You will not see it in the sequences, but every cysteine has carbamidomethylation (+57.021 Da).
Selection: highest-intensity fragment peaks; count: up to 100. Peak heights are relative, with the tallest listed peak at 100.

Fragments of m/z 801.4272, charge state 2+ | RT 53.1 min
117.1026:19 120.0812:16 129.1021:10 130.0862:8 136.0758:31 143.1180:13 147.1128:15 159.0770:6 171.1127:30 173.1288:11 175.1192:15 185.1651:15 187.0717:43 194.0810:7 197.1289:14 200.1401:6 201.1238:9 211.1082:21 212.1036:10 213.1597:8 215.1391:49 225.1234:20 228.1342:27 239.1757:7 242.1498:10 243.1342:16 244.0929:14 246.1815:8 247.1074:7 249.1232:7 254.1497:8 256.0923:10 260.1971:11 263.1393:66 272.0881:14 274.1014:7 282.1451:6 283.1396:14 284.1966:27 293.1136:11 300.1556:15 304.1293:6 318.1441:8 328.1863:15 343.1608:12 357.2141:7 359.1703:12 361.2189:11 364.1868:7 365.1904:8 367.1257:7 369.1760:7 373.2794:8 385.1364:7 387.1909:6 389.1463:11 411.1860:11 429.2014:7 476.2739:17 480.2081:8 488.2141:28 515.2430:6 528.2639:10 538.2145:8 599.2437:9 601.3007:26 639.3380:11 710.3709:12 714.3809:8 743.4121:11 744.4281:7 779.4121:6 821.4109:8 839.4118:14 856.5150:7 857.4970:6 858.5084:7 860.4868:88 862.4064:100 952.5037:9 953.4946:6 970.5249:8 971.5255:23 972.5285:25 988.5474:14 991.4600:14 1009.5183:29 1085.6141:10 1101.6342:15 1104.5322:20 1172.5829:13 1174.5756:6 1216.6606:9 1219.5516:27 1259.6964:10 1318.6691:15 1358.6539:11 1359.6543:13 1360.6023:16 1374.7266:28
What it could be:
#1 VQDGTLQPNFEILK	90%
Mods: none
Monoisotopic mass: 1600.8461 Da
Precursor mass error: -3.9 ppm
Intensity explained: 29%
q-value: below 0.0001
Measured neutral mass: 1600.840 Da
Fragment matches:
120.0812 imm F
129.1021 y1-H2O
130.0862 y1-NH3
147.1128 y1
200.1401 a2
211.1082 b2-NH3
228.1342 b2
256.0923 internal DGT-H2O
260.1971 y2
274.1014 internal DGT
343.1608 b3
359.1703 internal PNF
373.2794 y3
488.2141 internal PNFE
601.3007 internal PNFEI
714.3809 internal PNFEIL
821.4109 b8-H2O
860.4868 y7
971.5255 y8-NH3
972.5285 y8-NH3 M+1
988.5474 y8
1101.6342 y9
1259.6964 y11
1374.7266 y12
Apparently also in the isolation window: AVLVDLEPGTMDSVR (2+), giving b2 171.1127, y1 175.1192, b3 284.1966, y3 361.2189, y8 862.4064, y10 1104.5322

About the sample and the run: Peptides were produced with trypsin as the protease. These are HCD spectra.